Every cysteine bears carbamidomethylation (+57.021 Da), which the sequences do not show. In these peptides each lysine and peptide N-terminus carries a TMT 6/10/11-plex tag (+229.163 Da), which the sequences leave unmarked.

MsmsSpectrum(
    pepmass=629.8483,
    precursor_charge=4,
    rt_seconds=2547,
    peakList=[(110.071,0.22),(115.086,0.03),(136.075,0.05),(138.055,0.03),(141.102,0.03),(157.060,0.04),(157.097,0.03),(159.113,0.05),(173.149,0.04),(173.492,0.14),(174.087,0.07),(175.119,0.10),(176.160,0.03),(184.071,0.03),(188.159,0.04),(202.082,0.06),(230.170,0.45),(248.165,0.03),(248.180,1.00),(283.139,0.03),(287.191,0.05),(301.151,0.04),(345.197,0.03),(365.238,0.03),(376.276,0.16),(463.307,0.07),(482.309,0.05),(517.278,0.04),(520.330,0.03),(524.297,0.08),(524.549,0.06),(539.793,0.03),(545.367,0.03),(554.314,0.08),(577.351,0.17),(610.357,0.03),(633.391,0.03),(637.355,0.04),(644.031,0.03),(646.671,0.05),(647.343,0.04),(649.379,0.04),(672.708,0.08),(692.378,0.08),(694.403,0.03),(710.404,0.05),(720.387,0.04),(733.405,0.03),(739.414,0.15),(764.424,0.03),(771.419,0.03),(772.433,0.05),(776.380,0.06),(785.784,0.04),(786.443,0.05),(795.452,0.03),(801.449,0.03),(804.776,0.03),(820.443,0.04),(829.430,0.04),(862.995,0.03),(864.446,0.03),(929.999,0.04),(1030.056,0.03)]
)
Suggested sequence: NSVSLSWTKPEHDGGSK - fairly high
Modified residues: only the fixed ones; Molecular formula: C102[13C]12H181N26[15N]3O34; Mass error: +0.1 ppm; Intensity explained: 27%; Bonds covered: 6 of 16; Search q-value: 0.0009; Precursor neutral mass: 2515.364 Da
Peak assignments: immonium H at 110.07, whole tag at 230.17, y1 at 376.28, y2 at 463.31, y3 at 520.33, y4 at 577.35, b13^3 at 647.34, y5 at 692.38, y6 at 829.43

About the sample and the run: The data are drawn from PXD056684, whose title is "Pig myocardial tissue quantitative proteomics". The sample was sourced from Sus scrofa domesticus. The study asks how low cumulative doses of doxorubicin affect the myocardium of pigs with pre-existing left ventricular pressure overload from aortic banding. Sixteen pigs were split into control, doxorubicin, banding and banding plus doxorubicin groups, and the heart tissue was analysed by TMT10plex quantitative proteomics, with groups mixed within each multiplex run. Recorded for this sample: strain: Large White; material: myocardial tissue. Protein cleavage by trypsin. Setup: Orbitrap Fusion, HCD.